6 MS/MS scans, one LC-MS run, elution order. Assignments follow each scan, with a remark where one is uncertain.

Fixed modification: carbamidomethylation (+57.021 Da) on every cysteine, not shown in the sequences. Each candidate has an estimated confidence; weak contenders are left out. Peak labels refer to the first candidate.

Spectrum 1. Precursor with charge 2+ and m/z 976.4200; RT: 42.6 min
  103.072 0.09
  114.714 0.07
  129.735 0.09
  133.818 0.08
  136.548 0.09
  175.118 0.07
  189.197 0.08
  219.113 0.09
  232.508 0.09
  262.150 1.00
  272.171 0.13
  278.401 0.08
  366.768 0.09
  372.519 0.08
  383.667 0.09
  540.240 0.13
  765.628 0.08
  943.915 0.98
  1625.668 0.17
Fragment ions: y1 +R 175.118, y2 +S 262.150, y4 +YD 540.240, b2 +FA 219.113, precursor-CH4SO++ 943.915
Top candidate: FALSAMDM[+15.9949]EQRDYDSR picked at isotope +1, 45%; FALSAM[+15.9949]DMEQRDYDSR picked at isotope +1, 45%
Species: Homo sapiens | Measured neutral mass: 1950.825 Da (M+1 peak)

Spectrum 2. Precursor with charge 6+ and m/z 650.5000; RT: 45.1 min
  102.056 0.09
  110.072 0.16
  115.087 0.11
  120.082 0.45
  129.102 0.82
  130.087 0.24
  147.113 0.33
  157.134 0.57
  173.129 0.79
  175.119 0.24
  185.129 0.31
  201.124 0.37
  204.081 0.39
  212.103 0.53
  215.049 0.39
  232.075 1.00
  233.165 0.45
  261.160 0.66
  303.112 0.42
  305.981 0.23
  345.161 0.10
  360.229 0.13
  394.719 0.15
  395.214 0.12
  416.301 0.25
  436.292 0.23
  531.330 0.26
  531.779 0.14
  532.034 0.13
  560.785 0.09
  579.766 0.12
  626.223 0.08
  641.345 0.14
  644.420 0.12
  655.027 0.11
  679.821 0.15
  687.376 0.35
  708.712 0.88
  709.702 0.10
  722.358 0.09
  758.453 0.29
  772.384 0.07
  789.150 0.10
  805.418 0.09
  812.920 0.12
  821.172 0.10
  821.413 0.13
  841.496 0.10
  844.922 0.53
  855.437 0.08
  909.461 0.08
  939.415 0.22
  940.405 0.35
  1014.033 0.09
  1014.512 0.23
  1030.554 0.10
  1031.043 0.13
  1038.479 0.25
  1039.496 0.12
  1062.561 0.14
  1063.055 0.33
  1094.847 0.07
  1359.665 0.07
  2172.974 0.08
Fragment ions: y1 +R 175.119, y3 +KL 416.301, y4 +D 531.330, y5 +L 644.420, y6 +N 758.453, y15++ 844.922, y18++ +PIK 1014.033, y19++ +P 1062.561, y19+++ 708.712, b2 +AC 232.075, b3 +A 303.112, y7-CH4SO 841.496, y15-CH4SO++ 812.920, y19-CH4SO++ 1030.554, a2 204.081, int CAL 345.161, int PPIK 436.292, Imm-E 102.056, y19++ M+1 1063.055
Top candidate: ACALSIEESCRPGDKVPPIKPNAGEESVM[+15.9949]NLDKLR picked at isotope +1, 90%
PTMs: oxidation on M29 | Monoisotopic mass: 3895.9230 Da | Share of listed intensity explained: 35% | Species: Homo sapiens | Measured neutral mass: 3896.956 Da (M+1 peak) | Stretches of unproven order: A1-C2, L4-V16, P18-K20, P21-M29, K33-L34

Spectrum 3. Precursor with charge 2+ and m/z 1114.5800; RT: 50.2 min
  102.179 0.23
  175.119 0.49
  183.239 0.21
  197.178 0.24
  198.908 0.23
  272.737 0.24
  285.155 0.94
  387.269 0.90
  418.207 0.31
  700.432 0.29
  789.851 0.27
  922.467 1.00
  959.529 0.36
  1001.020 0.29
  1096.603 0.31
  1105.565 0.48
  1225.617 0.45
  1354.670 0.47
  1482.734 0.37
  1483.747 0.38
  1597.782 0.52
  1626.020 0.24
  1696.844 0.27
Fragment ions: y1 +R 175.119, y3 +LV 387.269, y6 +VVD 700.432, y8 +MQ 959.529, y9 +H 1096.603, y10 +E 1225.617, y11 +E 1354.670, y13 +DK 1597.782, y14 +V 1696.844, y15++ +F 922.467, b3 +ING 285.155, precursor-NH3++ 1105.565, int NGVF 418.207
Top candidate: INGVFVDKEEHMQVVDLVR picked at isotope +1, 95%
PTMs: none | Monoisotopic mass: 2226.1467 Da | Share of listed intensity explained: 71% | Species: Homo sapiens | Measured neutral mass: 2227.145 Da (M+1 peak) | Stretches of unproven order: I1-G3, D7-K8, M12-Q13, V14-D16, L17-V18

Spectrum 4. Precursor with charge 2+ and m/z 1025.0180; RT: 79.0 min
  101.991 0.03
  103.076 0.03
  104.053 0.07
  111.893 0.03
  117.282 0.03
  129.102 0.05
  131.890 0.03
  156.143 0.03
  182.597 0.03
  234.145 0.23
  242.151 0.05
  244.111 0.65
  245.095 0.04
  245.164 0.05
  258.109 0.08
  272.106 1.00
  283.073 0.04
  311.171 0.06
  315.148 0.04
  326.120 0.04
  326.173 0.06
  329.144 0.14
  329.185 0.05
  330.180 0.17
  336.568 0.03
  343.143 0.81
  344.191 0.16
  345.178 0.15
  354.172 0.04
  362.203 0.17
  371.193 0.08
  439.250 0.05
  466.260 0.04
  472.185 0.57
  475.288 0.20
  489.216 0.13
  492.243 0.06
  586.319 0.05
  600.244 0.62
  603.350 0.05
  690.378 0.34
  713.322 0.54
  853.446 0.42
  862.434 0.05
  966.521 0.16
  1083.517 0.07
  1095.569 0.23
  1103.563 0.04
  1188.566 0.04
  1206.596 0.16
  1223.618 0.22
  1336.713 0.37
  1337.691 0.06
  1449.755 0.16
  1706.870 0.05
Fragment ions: y2 +SK 234.145, y3 +Q 362.203, y4 +I 475.288, y5 +Q 603.350, y6 +S 690.378, y7 +Y 853.446, y8 +I 966.521, y9 +E 1095.569, y10 +Q 1223.618, y11 +I 1336.713, y14 +EQI 1706.870, b2 +[+26.0157]-NM 272.106, b3 +A 343.143, b4 +E 472.185, b5 +Q 600.244, b6 +I 713.322, b9 +IQE 1083.517, y1-H2O 129.102, y3-H2O 344.191, y3-NH3 345.178, y5-NH3 586.319, y10-NH3 1206.596, b3-NH3 326.120, a2 244.111, a3 315.148, int QI 242.151, int EQ 258.109, int AEQ 329.144, int EQI 371.193, int IYSQ 492.243, Imm-M 104.053
Top candidate: [+26.0157]-NMAEQIIQEIYSQIQSK, 90%
PTMs: an acetaldehyde adduct on the N-terminus | Monoisotopic mass: 2048.0248 Da | Precursor error: -1.7 ppm | Share of listed intensity explained: 85% | Species: Homo sapiens | Measured neutral mass: 2048.021 Da | Stretches of unproven order: N1-M2, S16-K17

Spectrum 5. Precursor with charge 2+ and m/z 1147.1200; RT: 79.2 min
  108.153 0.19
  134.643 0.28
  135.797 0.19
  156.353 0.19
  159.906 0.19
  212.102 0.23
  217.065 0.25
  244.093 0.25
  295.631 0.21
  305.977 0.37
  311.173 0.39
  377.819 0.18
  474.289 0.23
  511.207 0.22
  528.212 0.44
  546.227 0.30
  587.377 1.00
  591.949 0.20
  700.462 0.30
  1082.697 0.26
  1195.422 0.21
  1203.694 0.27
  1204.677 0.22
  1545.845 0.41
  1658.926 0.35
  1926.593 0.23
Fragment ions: y4 474.289, y5 +L 587.377, y6 +I 700.462, y10 1203.694, y13 +NEV 1545.845, y14 +I 1658.926, b2-H2O 212.102, b3-H2O 311.173, b5-NH3 546.227, int NE 244.093
Top candidate: QTVSM[+15.9949]AINEVFNELILDVLK picked at isotope +1, 90%
PTMs: oxidation on M5 | Monoisotopic mass: 2291.2083 Da | Share of listed intensity explained: 49% | Species: Homo sapiens | Measured neutral mass: 2292.225 Da (M+1 peak) | Stretches of unproven order: Q1-A6, N8-V10, F11-L14, D17-K20

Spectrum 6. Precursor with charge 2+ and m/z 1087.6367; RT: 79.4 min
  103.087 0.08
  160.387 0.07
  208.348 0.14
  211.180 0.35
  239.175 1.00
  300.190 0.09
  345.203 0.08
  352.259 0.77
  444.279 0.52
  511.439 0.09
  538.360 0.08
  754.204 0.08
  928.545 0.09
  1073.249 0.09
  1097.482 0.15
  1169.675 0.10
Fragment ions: y4 444.279, y11 1169.675, b2 +[+26.0157]-VL 239.175, b3 +L 352.259, b5 +VS 538.360, a2 211.180, int LVS 300.190
Top candidate: [+26.0157]-VLLVSPELQAAVEEILPSLK, 40%
Measured neutral mass: 2173.259 Da

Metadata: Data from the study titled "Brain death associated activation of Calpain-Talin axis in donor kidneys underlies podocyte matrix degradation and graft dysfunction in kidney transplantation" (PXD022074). Species sampled: Homo sapiens. The sample: run type: fraction series; material: kidney cortex biopsy, pooled; fraction: gel slice 11. Digestion enzyme: trypsin. Data acquired on Q Exactive HF.